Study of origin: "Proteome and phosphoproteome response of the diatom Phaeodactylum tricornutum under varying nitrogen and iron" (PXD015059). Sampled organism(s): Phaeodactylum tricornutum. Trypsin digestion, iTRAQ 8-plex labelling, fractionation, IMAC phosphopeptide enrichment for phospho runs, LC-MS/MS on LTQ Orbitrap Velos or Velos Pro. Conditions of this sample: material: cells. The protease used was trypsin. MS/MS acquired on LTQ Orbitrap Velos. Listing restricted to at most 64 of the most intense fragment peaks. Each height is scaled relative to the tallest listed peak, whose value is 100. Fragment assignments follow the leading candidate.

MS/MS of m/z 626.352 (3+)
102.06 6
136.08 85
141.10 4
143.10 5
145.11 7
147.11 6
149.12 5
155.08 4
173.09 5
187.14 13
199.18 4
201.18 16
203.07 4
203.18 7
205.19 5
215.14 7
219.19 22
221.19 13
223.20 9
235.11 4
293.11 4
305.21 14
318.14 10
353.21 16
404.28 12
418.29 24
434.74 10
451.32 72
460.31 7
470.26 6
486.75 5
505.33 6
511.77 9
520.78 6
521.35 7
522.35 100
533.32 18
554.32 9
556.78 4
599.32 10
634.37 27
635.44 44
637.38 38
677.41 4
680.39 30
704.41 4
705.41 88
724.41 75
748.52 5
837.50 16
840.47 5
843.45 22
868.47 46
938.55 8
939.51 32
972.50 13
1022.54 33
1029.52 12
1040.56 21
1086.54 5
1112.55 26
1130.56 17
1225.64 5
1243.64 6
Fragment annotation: y1 (451.32), y2 (522.35), y3 (637.38), y4 (724.41), y5 (837.50), y6 (938.55), b1 (418.29), b2 (505.33), b3 (634.37), b4 (705.41), b5 (868.47), b6 (939.51), b7 (1040.56), b7-H2O (1022.54), a4 (677.41), a5 (840.47), internal-AT-H2O (155.08), internal-AT (173.09), internal-TL-CO (187.14), internal-SD (203.07), internal-TL (215.14), internal-AY (235.11), Imm-E (102.06), Imm-Y (136.08), tag ion (305.21)
Top hit: [+304.2054]-ISEAYATLSDAK[+304.2054] - 99%
PTMs: an iTRAQ 8-plex tag on the N-terminus and an iTRAQ 8-plex tag on K12; Chemical formula: C69[13C]14H137N19[15N]2O27; Monoisotopic mass: 1876.0403 Da; Intensity explained: 63%; Bond coverage: 11 of 11; Protein's organism: Phaeodactylum tricornutum; Precursor neutral mass: 1876.034 Da; Residues whose order the peaks leave open: none